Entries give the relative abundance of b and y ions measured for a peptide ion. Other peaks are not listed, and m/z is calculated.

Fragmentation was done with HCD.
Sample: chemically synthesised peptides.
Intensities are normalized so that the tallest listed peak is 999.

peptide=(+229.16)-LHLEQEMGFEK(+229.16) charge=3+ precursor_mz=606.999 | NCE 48
240.660 190 b2++
297.202 70 b3++
343.254 559 b1
361.724 140 b4++
376.276 270 y1
425.753 100 b5++
480.313 999 b2
490.274 20 b6++
505.318 180 y2
593.397 150 b3
652.387 60 y3
709.408 150 y4
722.440 160 b4
840.449 40 y5
850.498 30 b5
979.541 10 b6

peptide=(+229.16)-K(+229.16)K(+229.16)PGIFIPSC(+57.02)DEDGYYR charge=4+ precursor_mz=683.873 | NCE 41
175.119 370 y1
294.218 20 b1++
315.567 80 b2+++
338.182 100 y2
366.925 330 b4+++
404.620 539 b5+++
453.642 490 b6+++
472.847 250 b2++
491.337 80 b7+++
501.246 50 y3
521.373 20 b3++
549.884 579 b4++
558.267 999 y4
587.428 160 b1
606.426 859 b5++
631.243 20 y10++
673.294 220 y5
679.960 829 b6++
736.502 150 b7++
802.337 310 y6
828.544 10 b9++
917.364 190 y7
944.686 30 b2
1077.394 130 y8
1164.426 240 y9
1261.479 260 y10

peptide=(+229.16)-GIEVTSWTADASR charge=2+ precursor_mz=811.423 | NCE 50
175.119 799 y1
262.151 100 y2
287.192 929 b1
333.188 579 y3
400.276 440 b2
448.215 40 y4
519.252 30 y5
529.318 999 b3
620.300 20 y6
628.387 270 b4
729.434 120 b5
816.466 60 b6
893.411 10 y8

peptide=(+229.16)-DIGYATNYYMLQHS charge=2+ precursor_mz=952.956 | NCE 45
243.109 500 y2
345.197 999 b1
458.281 350 b2
515.303 709 b3
678.366 769 b4
749.403 629 b5
850.451 330 b6
964.494 659 b7
1127.557 160 b8

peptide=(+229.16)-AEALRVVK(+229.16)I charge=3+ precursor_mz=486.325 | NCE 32
132.102 100 y1
294.718 20 y3++
301.207 120 b1
344.252 20 y4++
385.740 999 b5++
422.303 80 y5++
430.250 290 b2
435.274 100 b6++
478.845 30 y6++
484.808 50 b7++
489.360 490 y2
501.287 490 b3
514.363 599 y7++
578.884 110 y8++
588.428 290 y3
687.497 250 y4

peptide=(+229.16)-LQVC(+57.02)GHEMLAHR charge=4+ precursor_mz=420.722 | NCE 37
156.593 90 y2++
175.119 999 y1
192.111 40 y3++
312.178 460 y2
343.254 959 b1
383.215 589 y3
447.224 190 y7++
462.750 230 b6++
471.313 969 b2
475.735 50 y8++
496.299 310 y4
527.271 330 b7++
555.750 110 y9++
570.381 150 b3
592.791 50 b8++
627.340 480 y5
730.412 50 b4
756.382 569 y6
787.433 190 b5
893.441 70 y7
950.463 80 y8

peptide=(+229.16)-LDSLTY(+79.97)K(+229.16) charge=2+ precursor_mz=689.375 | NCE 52
343.254 310 b1
376.276 290 y1
458.281 999 b2
545.313 380 b3
619.305 70 y2
658.397 90 b4
720.353 40 y3
759.445 40 b5

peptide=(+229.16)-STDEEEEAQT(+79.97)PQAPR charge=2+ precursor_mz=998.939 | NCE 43
175.119 220 y1
272.172 370 y2
317.202 240 b1
343.209 160 y3
418.250 100 b2
533.277 659 b3
568.320 999 y5
662.319 210 b4
791.362 270 b5
920.405 300 b6
1049.447 370 b7
1120.484 150 b8
1248.543 60 b9

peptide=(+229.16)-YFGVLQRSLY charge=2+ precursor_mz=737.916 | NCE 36
182.081 70 y1
295.165 50 y2
393.234 509 b1
538.298 80 y4
540.302 200 b2
547.321 390 b7++
590.837 200 b8++
597.323 400 b3
647.379 160 b9++
666.357 90 y5
696.392 999 b4
779.441 160 y6
809.476 639 b5
878.509 90 y7
935.531 410 y8
937.534 250 b6
1082.599 779 y9

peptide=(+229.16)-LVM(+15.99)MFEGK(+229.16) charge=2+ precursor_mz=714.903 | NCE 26
343.254 999 b1
376.276 290 y1
433.297 869 y2
442.323 909 b2
562.340 370 y3
589.358 210 b3
709.408 440 y4
720.399 140 b4
840.449 410 y5
867.467 170 b5
987.484 440 y6
996.510 340 b6
1086.552 460 y7

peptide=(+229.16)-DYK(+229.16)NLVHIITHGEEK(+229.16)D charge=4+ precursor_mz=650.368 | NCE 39
345.197 80 b1
433.263 40 b3++
443.596 200 b7+++
472.238 200 y6++
481.290 40 b8+++
490.284 230 b4++
491.303 120 y2
518.985 10 b9+++
522.762 50 y7++
546.826 470 b5++
579.304 20 y8++
596.361 999 b6++
598.354 10 b11+++
617.361 40 b12+++
620.345 110 y3
635.846 10 y9++
660.375 10 b13+++
664.890 649 b7++
704.375 10 y10++
721.432 100 b8++
749.388 90 y4
777.974 50 b9++
806.409 410 y5
810.451 10 y12++
943.468 90 y6
979.561 30 b4
1044.516 70 y7
1092.645 30 b5
1157.600 30 y8
1191.714 40 b6

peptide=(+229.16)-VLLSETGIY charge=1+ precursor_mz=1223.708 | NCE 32
329.239 699 b1
442.323 999 b2
555.407 789 b3
642.439 430 b4
771.481 519 b5
872.529 300 b6
929.551 539 b7
1042.635 290 b8